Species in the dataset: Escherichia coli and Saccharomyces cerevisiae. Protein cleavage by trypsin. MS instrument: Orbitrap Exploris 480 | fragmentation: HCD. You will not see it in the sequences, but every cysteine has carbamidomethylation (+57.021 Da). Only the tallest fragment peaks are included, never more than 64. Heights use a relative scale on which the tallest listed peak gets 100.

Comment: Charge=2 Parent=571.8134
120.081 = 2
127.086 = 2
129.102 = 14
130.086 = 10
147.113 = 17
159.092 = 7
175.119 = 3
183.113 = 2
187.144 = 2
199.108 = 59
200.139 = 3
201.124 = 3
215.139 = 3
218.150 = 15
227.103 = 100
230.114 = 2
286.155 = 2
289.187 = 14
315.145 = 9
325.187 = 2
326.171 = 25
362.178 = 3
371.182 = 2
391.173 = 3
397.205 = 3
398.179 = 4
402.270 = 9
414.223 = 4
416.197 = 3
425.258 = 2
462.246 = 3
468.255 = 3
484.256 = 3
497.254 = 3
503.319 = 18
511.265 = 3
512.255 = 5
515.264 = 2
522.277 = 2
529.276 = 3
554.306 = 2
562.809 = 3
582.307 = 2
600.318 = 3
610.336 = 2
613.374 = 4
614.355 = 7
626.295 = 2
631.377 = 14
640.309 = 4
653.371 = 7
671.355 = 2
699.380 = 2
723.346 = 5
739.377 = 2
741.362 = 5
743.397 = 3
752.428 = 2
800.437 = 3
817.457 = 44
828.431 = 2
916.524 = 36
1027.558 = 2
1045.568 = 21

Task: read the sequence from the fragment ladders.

In neutral form, the 2+ precursor at m/z 571.8134 has a mass of 1141.612 Da.

Series: y; read from: C-terminus; start: water plus a proton (19.018):
y1 147.113: +128.095 = K
y2 218.150: +71.037 = A
y3 289.187: +71.037 = A
y4 402.270: +113.083 = L/I
y5 503.319: +101.049 = T
y6 631.377: +128.058 = Q
y7 817.457: +186.080 = W
y8 916.524: +99.067 = V
y9 1045.568: +129.044 = E
End of the y ladder to MH+: 97.05 = P

b-ion series, N-terminus onward, starting at 1.007 (a proton):
b2 227.103: +226.096 = possibly E + P (order not shown)
b3 326.171: +99.068 = V
b4 512.255: +186.084 = W
b5 640.309: +128.054 = Q
b6 741.362: +101.053 = T

Peptide match PEVWQTLAAK; calc. mass 1141.613 Da. The mass differences alone cannot distinguish L from I.

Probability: 99%
Fragment ions: y1 147.11; y2 218.15; y3 289.19; y4 402.27; y5 503.32; y6 631.38; y7 817.46; y8 916.52; y9 1045.57; b2 227.10; b3 326.17; b4 512.26; b5 640.31; b6 741.36; y1-H2O 129.10; y1-NH3 130.09; y2-H2O 200.14; y2-NH3 201.12; y6-NH3 614.36; y7-NH3 800.44; y9-H2O 1027.56; b6-H2O 723.35; a2 199.11; a4 484.26; parent-H2O²⁺ 562.81; internal-TL-CO 187.14; internal-TL 215.14; internal-QT 230.11; internal-VW 286.16; internal-WQ 315.15; internal-VWQT 515.26; internal-WQTL 529.28; immonium W 159.09